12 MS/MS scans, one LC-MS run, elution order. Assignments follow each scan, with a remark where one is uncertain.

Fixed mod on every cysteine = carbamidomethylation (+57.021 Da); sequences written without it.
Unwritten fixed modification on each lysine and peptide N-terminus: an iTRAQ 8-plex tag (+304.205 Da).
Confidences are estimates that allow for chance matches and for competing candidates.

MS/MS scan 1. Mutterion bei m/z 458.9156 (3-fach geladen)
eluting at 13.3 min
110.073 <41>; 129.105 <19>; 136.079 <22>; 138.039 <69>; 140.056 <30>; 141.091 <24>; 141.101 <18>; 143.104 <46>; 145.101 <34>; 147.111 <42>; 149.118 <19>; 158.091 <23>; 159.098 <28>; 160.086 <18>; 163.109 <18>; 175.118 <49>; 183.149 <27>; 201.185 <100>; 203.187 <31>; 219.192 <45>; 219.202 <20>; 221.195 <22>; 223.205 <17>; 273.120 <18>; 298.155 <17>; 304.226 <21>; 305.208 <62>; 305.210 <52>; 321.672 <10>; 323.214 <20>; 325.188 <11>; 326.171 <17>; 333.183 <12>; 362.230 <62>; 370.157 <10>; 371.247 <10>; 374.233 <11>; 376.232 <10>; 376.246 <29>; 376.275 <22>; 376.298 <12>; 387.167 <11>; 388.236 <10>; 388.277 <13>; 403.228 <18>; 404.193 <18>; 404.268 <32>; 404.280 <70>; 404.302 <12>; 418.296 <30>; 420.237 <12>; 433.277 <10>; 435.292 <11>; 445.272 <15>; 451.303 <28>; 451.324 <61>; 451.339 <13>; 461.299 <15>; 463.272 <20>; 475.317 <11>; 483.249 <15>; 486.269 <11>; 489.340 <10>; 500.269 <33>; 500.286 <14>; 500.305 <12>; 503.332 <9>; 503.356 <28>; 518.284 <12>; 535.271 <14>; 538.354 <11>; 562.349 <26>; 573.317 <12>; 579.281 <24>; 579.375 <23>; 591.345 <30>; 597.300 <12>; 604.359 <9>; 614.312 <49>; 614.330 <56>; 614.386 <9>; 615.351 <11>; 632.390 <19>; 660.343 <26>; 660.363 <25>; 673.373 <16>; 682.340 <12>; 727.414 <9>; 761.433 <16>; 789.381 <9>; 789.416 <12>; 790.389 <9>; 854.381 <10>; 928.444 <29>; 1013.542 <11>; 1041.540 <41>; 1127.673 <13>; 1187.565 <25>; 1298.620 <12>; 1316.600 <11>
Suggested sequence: VVEENPIDR 0.90
Modified residues: only the fixed ones
Elemental formula: C52[13C]7H99N16[15N]O20
Calculated mass: 1373.7457 Da
Share of listed intensity explained: 17%
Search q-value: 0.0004
Residues whose order the peaks leave open: I7-D8
Annotation: 158.091 is y1-17, 175.118 is y1, 273.120 is y2-17, 305.210 is tag ion, 403.228 is y3, 404.280 is b1, 483.249 is y4-17, 500.286 is y4, 503.356 is b2, 597.300 is y5-17, 614.330 is y5, 614.386 is b3-18, 632.390 is b3, 761.433 is b4

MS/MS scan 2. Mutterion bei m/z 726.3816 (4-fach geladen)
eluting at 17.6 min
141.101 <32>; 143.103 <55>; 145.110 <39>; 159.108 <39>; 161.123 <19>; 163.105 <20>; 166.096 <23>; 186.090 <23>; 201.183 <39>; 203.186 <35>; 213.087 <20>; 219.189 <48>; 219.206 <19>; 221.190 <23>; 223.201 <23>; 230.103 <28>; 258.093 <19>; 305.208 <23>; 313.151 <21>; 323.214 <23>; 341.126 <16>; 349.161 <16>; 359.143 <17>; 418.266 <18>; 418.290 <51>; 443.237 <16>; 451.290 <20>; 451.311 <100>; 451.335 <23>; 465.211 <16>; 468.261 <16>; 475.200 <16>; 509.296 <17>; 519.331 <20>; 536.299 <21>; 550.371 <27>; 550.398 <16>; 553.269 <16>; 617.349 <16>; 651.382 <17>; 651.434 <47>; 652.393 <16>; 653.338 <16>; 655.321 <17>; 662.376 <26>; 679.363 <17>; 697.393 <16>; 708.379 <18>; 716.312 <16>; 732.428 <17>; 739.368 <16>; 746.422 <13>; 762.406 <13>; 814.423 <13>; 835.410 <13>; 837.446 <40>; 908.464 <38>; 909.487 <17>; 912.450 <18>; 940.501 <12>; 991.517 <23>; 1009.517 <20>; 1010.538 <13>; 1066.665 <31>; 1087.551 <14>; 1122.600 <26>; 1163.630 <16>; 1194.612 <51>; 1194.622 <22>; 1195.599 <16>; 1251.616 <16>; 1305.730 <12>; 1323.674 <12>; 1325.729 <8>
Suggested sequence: ITCTGATNAGVTQPCTGASVTVK 0.90
Modified residues: only the fixed ones
Elemental formula: C107[13C]14H208N34[15N]2O41S2
Calculated mass: 2901.5150 Da
Share of listed intensity explained: 31%
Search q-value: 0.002
Residues whose order the peaks leave open: T4-G5, N8-A9, V11-Q13, P14-V20
Annotation: 305.208 is tag ion, 418.290 is b1, 451.311 is y1, 519.331 is b2, 550.371 is y2, 651.382 is a3, 651.434 is y3, 662.376 is y10^2, 679.363 is b3, 762.406 is b4-18, 837.446 is b5, 908.464 is b6, 991.517 is b7-18, 1009.517 is b7, 1194.612 is b9, 1251.616 is b10, 1305.730 is y10-18

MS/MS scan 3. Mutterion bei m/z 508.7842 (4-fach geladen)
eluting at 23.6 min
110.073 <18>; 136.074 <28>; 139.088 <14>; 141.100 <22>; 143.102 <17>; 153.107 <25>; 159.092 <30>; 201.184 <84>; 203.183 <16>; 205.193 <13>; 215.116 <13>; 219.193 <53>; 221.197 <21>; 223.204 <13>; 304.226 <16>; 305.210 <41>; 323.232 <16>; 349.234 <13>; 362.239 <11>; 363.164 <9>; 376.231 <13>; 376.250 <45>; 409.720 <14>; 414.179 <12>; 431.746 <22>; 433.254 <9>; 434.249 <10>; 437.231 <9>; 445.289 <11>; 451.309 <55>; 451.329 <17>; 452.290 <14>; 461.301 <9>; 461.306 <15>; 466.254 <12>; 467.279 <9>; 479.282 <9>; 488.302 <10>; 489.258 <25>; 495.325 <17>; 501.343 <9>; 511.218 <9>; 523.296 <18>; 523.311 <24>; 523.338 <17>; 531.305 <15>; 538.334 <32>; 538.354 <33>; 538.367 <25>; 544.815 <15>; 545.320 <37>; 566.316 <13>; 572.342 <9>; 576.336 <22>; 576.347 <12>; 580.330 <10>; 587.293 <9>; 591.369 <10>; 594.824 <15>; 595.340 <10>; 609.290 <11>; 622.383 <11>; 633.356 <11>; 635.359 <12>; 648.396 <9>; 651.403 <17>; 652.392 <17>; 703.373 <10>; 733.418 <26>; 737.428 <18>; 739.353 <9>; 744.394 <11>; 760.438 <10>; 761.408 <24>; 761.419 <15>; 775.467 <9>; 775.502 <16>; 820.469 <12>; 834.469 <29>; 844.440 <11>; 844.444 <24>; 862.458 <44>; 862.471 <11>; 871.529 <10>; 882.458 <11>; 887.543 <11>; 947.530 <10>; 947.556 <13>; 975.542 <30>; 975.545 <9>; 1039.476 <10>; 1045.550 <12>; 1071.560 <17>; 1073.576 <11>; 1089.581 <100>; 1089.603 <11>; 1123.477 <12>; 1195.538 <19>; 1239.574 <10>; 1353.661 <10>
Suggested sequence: AFVDSGAQSTIISK 0.90
Modified residues: only the fixed ones
Elemental formula: C76[13C]14H150N22[15N]2O28
Calculated mass: 2031.1462 Da
Share of listed intensity explained: 11%
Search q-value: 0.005
Residues whose order the peaks leave open: S5-G6, A7-I12, S13-K14
Annotation: 305.210 is tag ion, 376.250 is b1, 495.325 is a2, 523.311 is b2, 538.354 is y2, 576.347 is y8^2, 622.383 is b3, 737.428 is b4

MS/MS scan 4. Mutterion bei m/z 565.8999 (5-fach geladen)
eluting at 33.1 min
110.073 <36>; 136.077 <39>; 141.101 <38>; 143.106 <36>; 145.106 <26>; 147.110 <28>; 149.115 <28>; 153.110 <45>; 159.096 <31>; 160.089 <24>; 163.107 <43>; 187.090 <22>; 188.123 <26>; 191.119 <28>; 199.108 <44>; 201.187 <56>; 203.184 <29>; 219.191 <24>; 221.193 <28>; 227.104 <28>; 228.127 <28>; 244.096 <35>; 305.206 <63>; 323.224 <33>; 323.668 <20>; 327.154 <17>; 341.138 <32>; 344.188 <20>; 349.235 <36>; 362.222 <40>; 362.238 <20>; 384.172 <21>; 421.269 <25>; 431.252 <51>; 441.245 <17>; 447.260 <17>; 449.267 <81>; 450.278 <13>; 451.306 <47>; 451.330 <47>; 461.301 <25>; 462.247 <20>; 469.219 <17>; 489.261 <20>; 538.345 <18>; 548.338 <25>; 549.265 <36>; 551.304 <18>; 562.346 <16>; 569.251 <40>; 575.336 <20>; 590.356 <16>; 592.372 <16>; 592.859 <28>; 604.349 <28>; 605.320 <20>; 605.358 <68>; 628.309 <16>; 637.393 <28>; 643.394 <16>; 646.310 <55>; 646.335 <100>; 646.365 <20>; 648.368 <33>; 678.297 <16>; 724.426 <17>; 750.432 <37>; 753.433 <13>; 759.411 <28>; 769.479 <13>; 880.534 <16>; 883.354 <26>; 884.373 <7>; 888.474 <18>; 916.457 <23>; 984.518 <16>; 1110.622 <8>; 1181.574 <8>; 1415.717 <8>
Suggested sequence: GSVGFKPENLDQADIPSTWR 0.90
Modified residues: only the fixed ones
Elemental formula: C112[13C]14H197N33[15N]2O38
Calculated mass: 2824.4969 Da
Share of listed intensity explained: 22%
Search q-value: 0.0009
Residues whose order the peaks leave open: F5-K6, P7-E8, N9-D14, P16-S17, T18-R20
Annotation: 323.668 is y5^2, 362.238 is b1, 421.269 is a2, 431.252 is b2-18, 449.267 is b2, 462.247 is y3, 548.338 is b3, 592.859 is b6^2, 605.358 is b4, 628.309 is y5-18, 646.335 is y5, 759.411 is y6, 1415.717 is y12

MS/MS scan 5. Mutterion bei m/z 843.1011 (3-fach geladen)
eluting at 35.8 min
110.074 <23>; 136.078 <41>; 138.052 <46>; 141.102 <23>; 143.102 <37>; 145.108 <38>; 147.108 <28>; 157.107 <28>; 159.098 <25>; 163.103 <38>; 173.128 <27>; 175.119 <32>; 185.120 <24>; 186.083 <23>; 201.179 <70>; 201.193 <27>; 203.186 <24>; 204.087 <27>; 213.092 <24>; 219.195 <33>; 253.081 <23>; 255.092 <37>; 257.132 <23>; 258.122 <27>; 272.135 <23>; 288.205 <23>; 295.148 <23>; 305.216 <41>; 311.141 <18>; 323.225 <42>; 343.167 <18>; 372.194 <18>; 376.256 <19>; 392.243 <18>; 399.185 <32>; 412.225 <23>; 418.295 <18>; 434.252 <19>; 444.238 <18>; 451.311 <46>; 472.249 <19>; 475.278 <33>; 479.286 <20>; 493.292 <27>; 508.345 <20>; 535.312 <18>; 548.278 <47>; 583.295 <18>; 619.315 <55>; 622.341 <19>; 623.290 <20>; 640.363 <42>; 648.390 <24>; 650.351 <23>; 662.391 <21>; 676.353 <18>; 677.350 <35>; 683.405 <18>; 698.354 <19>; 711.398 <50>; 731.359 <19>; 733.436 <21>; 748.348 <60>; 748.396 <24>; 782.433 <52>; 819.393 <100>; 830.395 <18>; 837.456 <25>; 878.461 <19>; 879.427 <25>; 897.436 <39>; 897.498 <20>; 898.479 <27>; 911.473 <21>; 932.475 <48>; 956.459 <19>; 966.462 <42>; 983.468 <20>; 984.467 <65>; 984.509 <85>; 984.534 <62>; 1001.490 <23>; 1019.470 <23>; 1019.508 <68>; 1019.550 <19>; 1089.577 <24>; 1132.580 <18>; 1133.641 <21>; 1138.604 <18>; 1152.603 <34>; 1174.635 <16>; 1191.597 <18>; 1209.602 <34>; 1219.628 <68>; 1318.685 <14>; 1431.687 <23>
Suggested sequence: STFAADSPAGVSISLAEAGQTSR 0.99
Modified residues: only the fixed ones
Elemental formula: C100[13C]7H175N30[15N]O39
Calculated mass: 2526.2869 Da
Share of listed intensity explained: 33%
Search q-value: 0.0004
Residues whose order the peaks leave open: D6-S7, P8-G10, G19-S22
Annotation: 157.107 is y1-18, 175.119 is y1, 392.243 is b1, 475.278 is b2-18, 493.292 is b2, 548.278 is y5, 619.315 is y6, 622.341 is b3-18, 640.363 is b3, 683.405 is a4, 711.398 is b4, 748.348 is y7, 782.433 is b5, 819.393 is y8, 932.475 is y9, 984.509 is b7, 1001.490 is y10-18, 1019.508 is y10, 1132.580 is y11, 1191.597 is b10-18, 1209.602 is b10, 1219.628 is y12, 1318.685 is y13

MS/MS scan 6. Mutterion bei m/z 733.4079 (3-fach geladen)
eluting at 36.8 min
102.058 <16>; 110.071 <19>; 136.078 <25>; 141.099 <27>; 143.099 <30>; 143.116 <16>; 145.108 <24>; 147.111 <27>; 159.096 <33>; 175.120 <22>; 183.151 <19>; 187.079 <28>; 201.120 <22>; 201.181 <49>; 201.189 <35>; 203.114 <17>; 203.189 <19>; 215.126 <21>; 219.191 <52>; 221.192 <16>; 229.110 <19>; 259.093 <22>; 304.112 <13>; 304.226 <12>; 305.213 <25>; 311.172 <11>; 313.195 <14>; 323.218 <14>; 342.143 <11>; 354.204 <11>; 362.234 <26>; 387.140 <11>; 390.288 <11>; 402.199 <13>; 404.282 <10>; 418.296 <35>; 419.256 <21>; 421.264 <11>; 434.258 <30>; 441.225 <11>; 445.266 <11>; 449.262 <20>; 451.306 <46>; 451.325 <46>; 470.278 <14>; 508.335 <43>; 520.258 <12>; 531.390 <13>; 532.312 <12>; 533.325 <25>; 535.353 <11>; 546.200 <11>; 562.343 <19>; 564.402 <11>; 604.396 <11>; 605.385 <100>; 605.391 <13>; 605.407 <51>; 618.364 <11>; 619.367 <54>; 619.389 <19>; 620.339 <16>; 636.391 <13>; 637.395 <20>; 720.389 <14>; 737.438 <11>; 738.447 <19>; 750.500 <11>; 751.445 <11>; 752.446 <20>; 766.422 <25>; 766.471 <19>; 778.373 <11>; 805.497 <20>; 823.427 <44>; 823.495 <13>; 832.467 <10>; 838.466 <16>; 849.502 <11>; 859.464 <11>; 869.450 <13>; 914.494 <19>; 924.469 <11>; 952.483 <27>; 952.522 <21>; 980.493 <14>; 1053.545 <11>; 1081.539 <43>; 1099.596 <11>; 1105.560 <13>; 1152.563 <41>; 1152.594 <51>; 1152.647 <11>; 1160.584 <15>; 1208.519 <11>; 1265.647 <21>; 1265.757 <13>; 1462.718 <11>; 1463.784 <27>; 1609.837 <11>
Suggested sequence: GSIGFGEEALQSLPGK 0.95
Modified residues: only the fixed ones
Elemental formula: C84[13C]14H160N24[15N]2O30
Calculated mass: 2197.2204 Da
Share of listed intensity explained: 22%
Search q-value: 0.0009
Residues whose order the peaks leave open: G6-E7, S12-L13
Annotation: 305.213 is tag ion, 362.234 is b1, 421.264 is a2, 449.262 is b2, 451.325 is y1, 508.335 is y2, 562.343 is b3, 605.391 is y3, 619.367 is b4, 766.422 is b5, 805.497 is y5, 952.522 is b7, 1053.545 is a8, 1081.539 is b8, 1152.594 is b9, 1265.647 is b10, 1462.718 is b12-18

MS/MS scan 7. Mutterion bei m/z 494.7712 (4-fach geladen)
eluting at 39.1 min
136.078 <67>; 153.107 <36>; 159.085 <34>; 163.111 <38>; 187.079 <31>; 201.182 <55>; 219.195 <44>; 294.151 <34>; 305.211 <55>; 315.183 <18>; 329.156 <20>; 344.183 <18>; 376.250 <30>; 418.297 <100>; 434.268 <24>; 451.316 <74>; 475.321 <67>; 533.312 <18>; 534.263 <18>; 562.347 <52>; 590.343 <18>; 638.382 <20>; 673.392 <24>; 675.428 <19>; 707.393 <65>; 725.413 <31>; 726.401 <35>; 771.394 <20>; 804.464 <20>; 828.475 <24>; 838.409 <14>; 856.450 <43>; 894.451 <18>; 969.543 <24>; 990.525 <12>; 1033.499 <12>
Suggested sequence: IGYSMILDAEQK 0.99
Modified residues: only the fixed ones
Elemental formula: C74[13C]14H146N20[15N]2O26S
Calculated mass: 1975.0910 Da
Share of listed intensity explained: 51%
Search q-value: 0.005
Residues whose order the peaks leave open: L7-Q11
Annotation: 136.078 is Imm-Y, 305.211 is tag ion, 418.297 is b1, 451.316 is y1, 475.321 is b2, 562.347 is y2-17, 638.382 is b3, 707.393 is b4-18, 725.413 is b4, 771.394 is y11-17^2, 856.450 is b5, 969.543 is b6, 990.525 is y6-17

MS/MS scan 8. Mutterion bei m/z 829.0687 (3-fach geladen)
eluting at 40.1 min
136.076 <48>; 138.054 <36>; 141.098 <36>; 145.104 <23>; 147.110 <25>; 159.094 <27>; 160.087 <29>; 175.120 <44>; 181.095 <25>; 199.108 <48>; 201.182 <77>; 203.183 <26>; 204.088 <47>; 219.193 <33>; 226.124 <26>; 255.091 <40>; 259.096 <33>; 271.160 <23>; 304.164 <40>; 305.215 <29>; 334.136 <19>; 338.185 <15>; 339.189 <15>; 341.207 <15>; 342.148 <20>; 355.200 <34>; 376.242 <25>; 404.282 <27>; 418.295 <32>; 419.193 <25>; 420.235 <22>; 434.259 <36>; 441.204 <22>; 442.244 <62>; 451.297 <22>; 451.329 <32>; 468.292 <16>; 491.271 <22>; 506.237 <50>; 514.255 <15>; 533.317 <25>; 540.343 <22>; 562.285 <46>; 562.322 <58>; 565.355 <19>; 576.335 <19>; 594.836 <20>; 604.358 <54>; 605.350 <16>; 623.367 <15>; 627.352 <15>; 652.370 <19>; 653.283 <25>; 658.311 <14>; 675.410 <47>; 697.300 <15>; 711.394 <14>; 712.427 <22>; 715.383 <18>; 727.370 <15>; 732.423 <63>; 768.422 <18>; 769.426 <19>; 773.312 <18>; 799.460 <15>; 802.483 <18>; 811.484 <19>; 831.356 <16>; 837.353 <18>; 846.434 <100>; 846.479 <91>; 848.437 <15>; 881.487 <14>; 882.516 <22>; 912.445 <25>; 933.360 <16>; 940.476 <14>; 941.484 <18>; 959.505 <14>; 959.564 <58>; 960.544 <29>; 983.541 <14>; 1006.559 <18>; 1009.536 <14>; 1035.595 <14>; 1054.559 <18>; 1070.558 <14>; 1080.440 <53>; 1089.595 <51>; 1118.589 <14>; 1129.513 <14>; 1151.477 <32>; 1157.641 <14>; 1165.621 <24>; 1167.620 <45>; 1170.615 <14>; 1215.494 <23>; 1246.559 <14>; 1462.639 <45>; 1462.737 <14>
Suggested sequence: EGALGNIPTIAFCDTDSPM(+15.99)R 0.99
Modified residues: oxidation on M19
Elemental formula: C98[13C]7H169N28[15N]O36S2
Calculated mass: 2484.1932 Da
Share of listed intensity explained: 22%
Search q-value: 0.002
Residues whose order the peaks leave open: P8-T9, A11-C13, D14-D16, S17-M19
Annotation: 175.120 is y1, 305.215 is tag ion, 434.259 is b1, 442.244 is y4-64, 491.271 is b2, 506.237 is y4, 562.322 is b3, 675.410 is b4, 732.423 is b5, 837.353 is y7, 846.479 is b6, 959.564 is b7, 1157.641 is b9, 1215.494 is y10

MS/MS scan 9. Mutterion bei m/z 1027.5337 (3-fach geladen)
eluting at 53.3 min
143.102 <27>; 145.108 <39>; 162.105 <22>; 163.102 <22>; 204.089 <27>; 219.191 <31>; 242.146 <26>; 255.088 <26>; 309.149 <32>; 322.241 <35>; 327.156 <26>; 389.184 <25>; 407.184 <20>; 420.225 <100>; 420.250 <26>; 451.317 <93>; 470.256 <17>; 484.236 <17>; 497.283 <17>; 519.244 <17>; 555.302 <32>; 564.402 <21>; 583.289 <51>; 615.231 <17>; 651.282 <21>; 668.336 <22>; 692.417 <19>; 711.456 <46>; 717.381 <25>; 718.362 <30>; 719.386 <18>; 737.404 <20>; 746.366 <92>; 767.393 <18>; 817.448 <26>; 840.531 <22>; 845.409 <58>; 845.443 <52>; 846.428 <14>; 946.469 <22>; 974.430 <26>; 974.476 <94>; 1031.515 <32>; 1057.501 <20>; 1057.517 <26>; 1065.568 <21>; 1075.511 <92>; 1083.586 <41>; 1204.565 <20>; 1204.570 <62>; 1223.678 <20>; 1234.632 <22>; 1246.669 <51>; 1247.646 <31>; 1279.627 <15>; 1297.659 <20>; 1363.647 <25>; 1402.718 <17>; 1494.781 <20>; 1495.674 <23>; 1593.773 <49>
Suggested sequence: DYYVETFGTNVQIYDQEFLK 0.99
Modified residues: only the fixed ones
Elemental formula: C129[13C]14H210N30[15N]2O43
Calculated mass: 3079.5640 Da
Share of listed intensity explained: 39%
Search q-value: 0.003
Species: Arachis hypogaea
Residues whose order the peaks leave open: D1-Y3, F7-G8, T9-V11, Q12-I13, D15-F18
Annotation: 451.317 is y1, 555.302 is a2, 564.402 is y2, 718.362 is a3, 746.366 is b3, 845.443 is b4, 974.476 is b5, 1057.517 is b6-18, 1065.568 is y6-18, 1075.511 is b6, 1083.586 is y6, 1204.570 is b7-18, 1246.669 is y7, 1279.627 is b8, 1593.773 is b11

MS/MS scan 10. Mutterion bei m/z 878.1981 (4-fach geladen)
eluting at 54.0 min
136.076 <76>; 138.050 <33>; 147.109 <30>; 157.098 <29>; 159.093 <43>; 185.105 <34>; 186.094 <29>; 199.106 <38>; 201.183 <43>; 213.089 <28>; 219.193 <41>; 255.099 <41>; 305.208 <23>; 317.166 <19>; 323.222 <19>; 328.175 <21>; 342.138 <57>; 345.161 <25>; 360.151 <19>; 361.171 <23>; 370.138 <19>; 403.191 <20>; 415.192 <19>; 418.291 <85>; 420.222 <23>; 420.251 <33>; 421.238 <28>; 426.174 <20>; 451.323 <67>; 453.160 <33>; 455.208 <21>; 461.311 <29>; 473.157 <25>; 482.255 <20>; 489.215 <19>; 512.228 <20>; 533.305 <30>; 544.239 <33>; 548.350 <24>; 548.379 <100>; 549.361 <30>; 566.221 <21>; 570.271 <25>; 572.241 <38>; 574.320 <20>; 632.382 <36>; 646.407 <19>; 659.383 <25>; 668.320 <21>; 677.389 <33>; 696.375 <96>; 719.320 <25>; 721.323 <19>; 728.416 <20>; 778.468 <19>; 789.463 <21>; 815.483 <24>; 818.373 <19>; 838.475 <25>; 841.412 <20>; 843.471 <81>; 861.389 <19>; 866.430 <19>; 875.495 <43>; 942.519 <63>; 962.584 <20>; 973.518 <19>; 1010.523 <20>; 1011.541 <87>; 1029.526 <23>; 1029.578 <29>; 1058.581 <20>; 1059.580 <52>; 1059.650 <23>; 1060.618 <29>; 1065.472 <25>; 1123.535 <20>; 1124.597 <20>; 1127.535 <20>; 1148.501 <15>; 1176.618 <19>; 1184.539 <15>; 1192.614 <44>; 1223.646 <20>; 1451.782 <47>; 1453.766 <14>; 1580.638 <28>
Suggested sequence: LYDFVSYPSQEPDEMVFVPSPTEPK 0.90
Modified residues: only the fixed ones
Elemental formula: C148[13C]14H241N33[15N]2O49S
Calculated mass: 3508.7573 Da
Share of listed intensity explained: 28%
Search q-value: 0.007
Residues whose order the peaks leave open: Y2-D3, S6-Y7, P8-V18, P19-P21, T22-E23
Annotation: 136.076 is Imm-Y, 418.291 is b1, 451.323 is y1, 548.379 is y2, 696.375 is b3, 778.468 is y4, 843.471 is b4, 942.519 is b5, 1011.541 is b6-18, 1059.580 is y7, 1192.614 is b7

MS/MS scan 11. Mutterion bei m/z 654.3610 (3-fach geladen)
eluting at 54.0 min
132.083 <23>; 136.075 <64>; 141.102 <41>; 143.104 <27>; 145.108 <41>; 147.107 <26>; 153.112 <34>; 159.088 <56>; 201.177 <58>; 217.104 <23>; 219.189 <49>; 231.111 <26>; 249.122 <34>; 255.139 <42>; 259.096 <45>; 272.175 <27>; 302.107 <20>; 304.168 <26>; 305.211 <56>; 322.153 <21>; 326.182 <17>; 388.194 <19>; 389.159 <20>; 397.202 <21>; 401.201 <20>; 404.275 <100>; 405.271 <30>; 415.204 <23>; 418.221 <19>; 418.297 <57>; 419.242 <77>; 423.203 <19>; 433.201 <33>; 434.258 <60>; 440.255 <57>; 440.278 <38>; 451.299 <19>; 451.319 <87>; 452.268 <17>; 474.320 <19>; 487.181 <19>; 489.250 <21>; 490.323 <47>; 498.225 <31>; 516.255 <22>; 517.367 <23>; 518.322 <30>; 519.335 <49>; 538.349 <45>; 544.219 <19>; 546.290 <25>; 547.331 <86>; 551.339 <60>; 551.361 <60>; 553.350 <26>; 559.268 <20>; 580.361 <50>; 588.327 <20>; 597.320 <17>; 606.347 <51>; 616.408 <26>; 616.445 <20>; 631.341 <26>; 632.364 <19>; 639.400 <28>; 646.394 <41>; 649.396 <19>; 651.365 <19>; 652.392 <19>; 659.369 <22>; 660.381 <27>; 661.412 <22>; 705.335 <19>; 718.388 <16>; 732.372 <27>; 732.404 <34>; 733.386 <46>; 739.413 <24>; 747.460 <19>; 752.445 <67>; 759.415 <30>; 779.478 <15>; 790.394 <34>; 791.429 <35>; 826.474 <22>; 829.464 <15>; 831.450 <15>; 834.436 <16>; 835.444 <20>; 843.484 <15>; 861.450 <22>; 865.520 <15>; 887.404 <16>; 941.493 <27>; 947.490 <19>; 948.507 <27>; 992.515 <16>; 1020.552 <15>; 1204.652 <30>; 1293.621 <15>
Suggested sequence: IVVMSSVDSWLPAPR 0.90
Modified residues: only the fixed ones
Elemental formula: C82[13C]7H145N22[15N]O24S
Calculated mass: 1960.0759 Da
Share of listed intensity explained: 10%
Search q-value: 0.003
Residues whose order the peaks leave open: S5-V7, D8-S9, P12-A13, P14-R15
Annotation: 272.175 is y2, 326.182 is y3-17, 418.297 is b1, 440.255 is y4, 517.367 is b2, 553.350 is y5, 616.445 is b3, 739.413 is y6, 747.460 is b4, 941.493 is y8, 1204.652 is b9-18

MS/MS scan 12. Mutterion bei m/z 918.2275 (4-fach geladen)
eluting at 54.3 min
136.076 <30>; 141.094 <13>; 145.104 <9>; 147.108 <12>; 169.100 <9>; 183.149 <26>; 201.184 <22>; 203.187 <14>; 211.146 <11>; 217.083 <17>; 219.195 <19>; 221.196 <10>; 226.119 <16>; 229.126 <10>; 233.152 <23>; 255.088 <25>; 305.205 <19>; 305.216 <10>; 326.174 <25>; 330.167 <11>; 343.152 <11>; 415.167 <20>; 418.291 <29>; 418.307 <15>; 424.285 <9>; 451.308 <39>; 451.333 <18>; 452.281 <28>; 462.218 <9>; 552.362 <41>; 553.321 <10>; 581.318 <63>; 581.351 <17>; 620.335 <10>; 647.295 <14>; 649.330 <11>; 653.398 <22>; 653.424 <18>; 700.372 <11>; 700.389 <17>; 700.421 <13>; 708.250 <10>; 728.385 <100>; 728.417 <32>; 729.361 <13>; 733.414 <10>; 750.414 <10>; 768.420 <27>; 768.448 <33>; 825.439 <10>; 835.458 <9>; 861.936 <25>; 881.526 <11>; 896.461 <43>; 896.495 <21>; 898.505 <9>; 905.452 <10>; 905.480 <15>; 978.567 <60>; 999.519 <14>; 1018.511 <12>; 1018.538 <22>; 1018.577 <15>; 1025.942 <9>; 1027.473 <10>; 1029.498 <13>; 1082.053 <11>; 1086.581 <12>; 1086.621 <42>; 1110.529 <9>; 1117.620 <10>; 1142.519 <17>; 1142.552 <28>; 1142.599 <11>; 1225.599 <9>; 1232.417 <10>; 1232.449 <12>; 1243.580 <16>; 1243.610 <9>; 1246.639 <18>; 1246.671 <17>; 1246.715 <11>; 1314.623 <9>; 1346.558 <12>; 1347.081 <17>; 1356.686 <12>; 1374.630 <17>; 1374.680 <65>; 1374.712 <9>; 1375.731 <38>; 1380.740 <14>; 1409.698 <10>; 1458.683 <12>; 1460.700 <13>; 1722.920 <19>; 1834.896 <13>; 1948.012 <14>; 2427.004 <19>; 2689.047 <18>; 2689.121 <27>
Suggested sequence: WEINGLVEYVTGGPQPGGMFFPVTHGIHAVR 0.60
Annotation: 136.076 is Imm-Y, 620.335 is b2, 733.414 is b3, 861.936 is y16^2, 1082.053 is y21^2, 1086.621 is y10, 1374.712 is y26-18^2, 1380.740 is y12, 1722.920 is b13, 1948.012 is b15

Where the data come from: The sample derives from Arachis hypogaea. Experimental condition: run type: fraction series; material: shell; extract: high-pH reversed-phase peptide fraction; itraq channels: mixed treatment conditions. For digestion, trypsin was used. MS used: TripleTOF 5600.